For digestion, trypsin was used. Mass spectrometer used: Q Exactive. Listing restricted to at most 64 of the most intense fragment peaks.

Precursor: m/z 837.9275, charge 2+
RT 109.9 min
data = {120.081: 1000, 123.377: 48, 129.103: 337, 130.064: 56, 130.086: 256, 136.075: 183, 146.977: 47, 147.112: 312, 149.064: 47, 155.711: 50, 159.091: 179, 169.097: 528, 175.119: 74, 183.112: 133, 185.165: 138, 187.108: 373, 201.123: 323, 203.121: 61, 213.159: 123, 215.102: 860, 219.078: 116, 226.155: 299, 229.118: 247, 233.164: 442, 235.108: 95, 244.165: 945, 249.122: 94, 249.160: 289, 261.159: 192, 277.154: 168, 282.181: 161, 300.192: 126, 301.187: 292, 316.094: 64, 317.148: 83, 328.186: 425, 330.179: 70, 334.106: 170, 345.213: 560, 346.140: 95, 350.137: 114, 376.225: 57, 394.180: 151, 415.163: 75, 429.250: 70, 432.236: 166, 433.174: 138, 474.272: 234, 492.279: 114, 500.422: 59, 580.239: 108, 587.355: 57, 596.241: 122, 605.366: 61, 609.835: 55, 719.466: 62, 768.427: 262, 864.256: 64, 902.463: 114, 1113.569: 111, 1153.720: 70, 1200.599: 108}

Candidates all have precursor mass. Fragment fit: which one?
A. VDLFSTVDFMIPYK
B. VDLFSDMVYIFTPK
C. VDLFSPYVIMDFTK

The peptide is VDLFSDMVYIFTPK (B). b and y ions matched in the spectrum: 5 for A, 10 for B and 5 for C.

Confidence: high, 99%
Marked peaks: {"120.081": "Imm-F", "129.103": "y1-H2O", "130.086": "y1-NH3", "136.075": "Imm-Y", "147.112": "y1", "187.108": "a2", "201.123": "int. DL-CO", "215.102": "b2", "226.155": "y2-H2O", "229.118": "int. DL", "233.164": "int. LF-CO", "235.108": "int. FS", "244.165": "y2", "249.122": "int. FT", "249.160": "int. YI-CO", "261.159": "int. LF", "277.154": "int. YI", "300.192": "a3", "316.094": "int. SDM-H2O", "328.186": "b3", "334.106": "int. SDM", "345.213": "y3", "346.140": "int. DMV", "350.137": "int. FSD", "376.225": "int. VYI", "394.180": "int. MVY", "433.174": "int. SDMV", "474.272": "y4-H2O", "492.279": "y4", "587.355": "y5-H2O", "605.366": "y5", "768.427": "y6", "1113.569": "y9", "1200.599": "y10"}